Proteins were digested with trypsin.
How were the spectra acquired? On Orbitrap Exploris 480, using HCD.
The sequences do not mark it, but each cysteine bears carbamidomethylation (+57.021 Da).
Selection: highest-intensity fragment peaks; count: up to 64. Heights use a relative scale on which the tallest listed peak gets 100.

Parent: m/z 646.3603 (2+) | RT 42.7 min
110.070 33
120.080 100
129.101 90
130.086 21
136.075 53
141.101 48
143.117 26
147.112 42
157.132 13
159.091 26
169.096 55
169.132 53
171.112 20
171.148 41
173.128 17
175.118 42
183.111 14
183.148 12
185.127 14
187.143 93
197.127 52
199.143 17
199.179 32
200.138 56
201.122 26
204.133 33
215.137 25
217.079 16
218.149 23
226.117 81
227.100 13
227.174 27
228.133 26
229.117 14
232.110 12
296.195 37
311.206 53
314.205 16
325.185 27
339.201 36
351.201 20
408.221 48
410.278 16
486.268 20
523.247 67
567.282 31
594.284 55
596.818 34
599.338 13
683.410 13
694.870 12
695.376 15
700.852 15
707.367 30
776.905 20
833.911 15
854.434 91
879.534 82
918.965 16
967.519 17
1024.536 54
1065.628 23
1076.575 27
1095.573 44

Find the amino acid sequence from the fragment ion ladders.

The neutral mass calculated from the precursor m/z 646.3603 and charge 2+ is 1290.706 Da.

Start at 19.018 (water plus a proton) and follow the y series from the C-terminus:
y1 147.112: +128.094 = K
y2 204.133: +57.021 = G
y3 351.201: +147.068 = F
y4 408.221: +57.020 = G
y5 523.247: +115.026 = a gap consistent with D
y6 594.284: +71.037 = A
y7 707.367: +113.083 = L/I
y8 854.434: +147.067 = F
y9 967.519: +113.085 = L/I
y10 1024.536: +57.017 = G
y11 1095.573: +71.037 = A
Last y ion to MH+: 196.14 = possibly P + V (order not shown)

b series, N-terminal end first, starting from the mass of a proton (1.007):
b2 197.127: +196.120 = possibly P + V (order not shown)
b(n) 325.185: +128.058 = possibly Q, or A + G (order not shown)

The steps fix <gap 196.120>AGLFLA<gap 115.026>GFGK, where a mass stands for residues that they leave open. Each L may be isoleucine.

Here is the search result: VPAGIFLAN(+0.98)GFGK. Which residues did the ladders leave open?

The gap of 196.120 is VP, calculated 196.121.
The gap of 115.026 is N(+0.98), calculated 115.027.
Total: 1290.697 Da calculated, 1290.706 Da from the precursor.

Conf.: 99%
Fragment matches:
147.11,y1
204.13,y2
351.20,y3
408.22,y4
523.25,y5
594.28,y6
707.37,y7
854.43,y8
967.52,y9
1024.54,y10
1095.57,y11
596.82,y12++
197.13,b2
325.19,b4
129.10,y1-H2O
130.09,y1-NH3
169.13,a2
226.12,PAG internal
339.20,PAGI internal
486.27,PAGIF internal
120.08,imm(F)